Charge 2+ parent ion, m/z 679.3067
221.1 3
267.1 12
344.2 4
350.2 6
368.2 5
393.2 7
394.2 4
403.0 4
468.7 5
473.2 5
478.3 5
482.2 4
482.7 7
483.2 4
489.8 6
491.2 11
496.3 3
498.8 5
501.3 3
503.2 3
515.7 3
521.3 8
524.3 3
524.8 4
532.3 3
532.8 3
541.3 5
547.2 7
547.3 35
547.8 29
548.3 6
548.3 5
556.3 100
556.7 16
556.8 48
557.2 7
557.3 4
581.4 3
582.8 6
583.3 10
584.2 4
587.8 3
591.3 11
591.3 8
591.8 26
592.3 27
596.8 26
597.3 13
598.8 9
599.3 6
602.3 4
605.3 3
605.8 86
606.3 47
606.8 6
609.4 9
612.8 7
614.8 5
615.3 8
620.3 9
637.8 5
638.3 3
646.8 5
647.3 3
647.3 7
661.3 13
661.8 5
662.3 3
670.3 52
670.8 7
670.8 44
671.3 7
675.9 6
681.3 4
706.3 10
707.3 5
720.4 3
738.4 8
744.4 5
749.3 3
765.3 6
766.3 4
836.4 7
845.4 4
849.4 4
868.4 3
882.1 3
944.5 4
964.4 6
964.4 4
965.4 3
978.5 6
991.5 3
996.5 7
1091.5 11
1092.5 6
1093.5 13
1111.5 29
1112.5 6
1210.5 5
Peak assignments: 267.1 = b2, 344.2 = y3-H2O, 350.2 = b3-H2O, 368.2 = b3, 473.2 = y4-H2O, 478.3 = b4-H2O, 491.2 = y4, 496.3 = b4, 547.3 = b9-H2O++, 556.3 = b9++, 581.4 = a5, 591.3 = b5-H2O, 592.3 = b5-NH3, 602.3 = y5-H2O, 605.8 = b10++ or y10-H2O++, 609.4 = b5, 620.3 = y5, 670.3 = prec-H2O++, 720.4 = b6-H2O, 738.4 = b6, 749.3 = y6, 849.4 = b7-H2O, 978.5 = b8-H2O, 996.5 = b8, 1091.5 = y9, 1092.5 = y9 isotope, 1093.5 = b9-H2O, 1111.5 = b9, 1112.5 = b9 isotope
Rank 1: EHTKIEEEDVE
Match confidence: 99%
Monoisotopic mass: 1356.6045 Da
Error: -4.2 ppm
Bond coverage: 8 of 10
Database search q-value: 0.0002
Protein: Phosducin (PDC, P20941)
Position in protein: 236-246

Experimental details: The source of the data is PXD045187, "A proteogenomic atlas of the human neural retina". Derived from Homo sapiens. Sample details: material: neural retina; clinical group: healthy (no visual impairment). Protease used: chymotrypsin. Run on timsTOF Pro 2. Low-resolution MS/MS; allow 0.5 m/z on fragment masses.